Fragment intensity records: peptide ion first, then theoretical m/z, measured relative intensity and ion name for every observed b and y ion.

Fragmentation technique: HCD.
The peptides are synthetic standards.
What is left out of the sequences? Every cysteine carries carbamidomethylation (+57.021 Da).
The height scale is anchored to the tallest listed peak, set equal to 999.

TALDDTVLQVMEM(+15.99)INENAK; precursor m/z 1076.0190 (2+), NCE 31
1095.481: 999 y9
575.278: 979 y5
1435.692: 749 y12
1194.549: 729 y10
173.092: 719 b2
617.278: 569 b6
688.362: 549 y6
1322.608: 519 y11
716.346: 509 b7
332.193: 470 y3
964.440: 450 y8
835.398: 370 y7
516.230: 360 b5
401.203: 330 b4
461.235: 300 y4
286.176: 270 b3
147.113: 260 y1
218.150: 240 y2
829.430: 230 b8
1534.760: 170 y13
957.489: 160 b9
1056.557: 140 b10
1635.808: 110 y14
1750.835: 70 y15

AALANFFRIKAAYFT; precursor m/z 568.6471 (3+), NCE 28
781.430: 999 y13++
724.888: 759 y12++
143.081: 300 b2
120.066: 260 y1
689.369: 240 y11++
256.166: 200 b3
816.948: 200 y14++
267.134: 110 y2
327.203: 50 b4
719.404: 50 b13++
632.348: 40 y10++
792.938: 40 b14++
1004.568: 30 b9
430.197: 20 y3
558.814: 20 y9++
566.835: 20 b10++
1132.663: 20 b10
572.271: 10 y5
588.314: 10 b6
602.353: 10 b11++
637.872: 10 b12++
891.484: 10 b8
1116.620: 10 y9

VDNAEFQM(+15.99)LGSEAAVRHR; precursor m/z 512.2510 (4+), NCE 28
491.762: 999 y9++
548.305: 609 y10++
621.822: 450 y11++
175.119: 190 y1
463.252: 180 y8++
759.386: 120 y13++
215.103: 90 b2
506.593: 90 y13+++
529.225: 90 b5
685.852: 90 y12++
355.214: 70 y6++
312.178: 60 y2
804.352: 50 b7
823.907: 50 y14++
329.146: 40 b3
400.183: 40 b4
676.294: 40 b6
951.388: 40 b8
709.422: 30 y6
284.177: 20 y4++
414.884: 20 y11+++
419.736: 20 y7++
859.426: 20 y15++
365.872: 10 y10+++

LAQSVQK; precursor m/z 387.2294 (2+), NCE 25
660.367: 999 y6
589.330: 899 y5
185.128: 420 b2
461.272: 370 y4
275.171: 140 y2
147.113: 100 y1
374.240: 70 y3
295.169: 60 y5++
313.187: 50 b3
330.687: 20 y6++
400.219: 20 b4

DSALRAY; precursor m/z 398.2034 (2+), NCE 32
593.341: 999 y5
522.303: 939 y4
409.219: 310 y3
203.066: 140 b2
182.081: 130 y1
680.373: 90 y6
543.289: 40 b5
253.118: 30 y2
274.103: 20 b3
261.655: 10 y4++

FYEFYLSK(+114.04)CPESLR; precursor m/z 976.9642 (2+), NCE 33
1090.531: 999 y8
1203.615: 639 y9
440.182: 549 b3
1366.678: 470 y10
311.139: 450 b2
761.361: 420 y6
601.330: 330 y5
1003.499: 300 y7
1513.747: 200 y11
175.119: 130 y1
375.235: 120 y3
587.250: 120 b4
1642.789: 120 y12
750.313: 40 b5

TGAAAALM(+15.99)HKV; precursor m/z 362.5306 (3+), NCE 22
492.768: 999 y10++
464.258: 549 y9++
428.739: 539 y8++
159.076: 330 b2
393.221: 320 y7++
357.702: 110 y6++
714.397: 100 y6
530.276: 90 y4
230.114: 80 b3
383.240: 80 y3
643.360: 70 y5
785.434: 70 y7
246.181: 60 y2
443.225: 60 b6
322.183: 40 y5++
372.188: 30 b5
301.151: 20 b4
484.753: 20 b10++
856.471: 20 y8
118.086: 10 y1
265.641: 10 y4++

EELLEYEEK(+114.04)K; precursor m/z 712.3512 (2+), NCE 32
259.092: 999 b2
939.442: 999 y6
810.399: 919 y5
1052.526: 629 y7
372.177: 490 b3
389.251: 440 y2
647.336: 310 y4
1165.610: 250 y8
518.293: 230 y3
147.113: 60 y1
485.261: 60 b4
906.409: 60 b7
526.767: 40 y7++
614.303: 20 b5
777.367: 20 b6
405.703: 10 y5++
583.309: 10 y8++

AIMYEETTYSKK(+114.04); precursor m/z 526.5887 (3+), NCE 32
476.283: 999 y3
639.346: 929 y4
185.128: 779 b2
740.394: 649 y5
841.441: 629 y6
1099.527: 539 y8
970.484: 519 y7
389.251: 360 y2
316.169: 140 b3
1262.590: 140 y9
631.799: 120 y9++
697.319: 80 y10++
261.156: 70 y1
479.232: 60 b4
320.177: 50 y4++
370.701: 30 y5++

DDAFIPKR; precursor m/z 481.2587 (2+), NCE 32
400.267: 999 y3
302.098: 569 b3
660.419: 509 y5
513.351: 480 y4
231.061: 470 b2
175.119: 280 y1
731.456: 250 y6
366.232: 110 y6++
449.167: 100 b4
330.713: 50 y5++
423.745: 50 y7++
257.179: 30 y4++
303.214: 20 y2
846.483: 10 y7

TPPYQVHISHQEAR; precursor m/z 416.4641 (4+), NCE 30
489.249: 999 y8++
488.916: 689 y12+++
684.344: 609 y11++
727.348: 579 y6
246.156: 260 y2
503.257: 260 y4
840.432: 240 y7
602.813: 230 y10++
538.783: 210 y9++
640.316: 200 y5
364.178: 190 y6++
977.491: 170 y8
175.119: 150 y1
199.108: 150 b2
375.199: 150 y3
320.662: 130 y5++
420.720: 110 y7++
521.267: 100 y13+++
732.871: 80 y12++
456.565: 60 y11+++
359.525: 40 y9+++
709.347: 40 b12++
1076.560: 40 y9
326.502: 30 y8+++
252.132: 10 y4++
823.410: 10 b7

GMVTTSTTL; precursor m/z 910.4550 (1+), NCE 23
623.325: 999 y6
678.313: 842 b7
779.360: 842 b8
490.233: 803 b5
577.265: 783 b6
522.277: 705 y5
389.185: 431 b4
288.138: 255 b3
722.393: 255 y7
421.229: 157 y4
334.197: 137 y3
233.150: 98 y2
189.069: 59 b2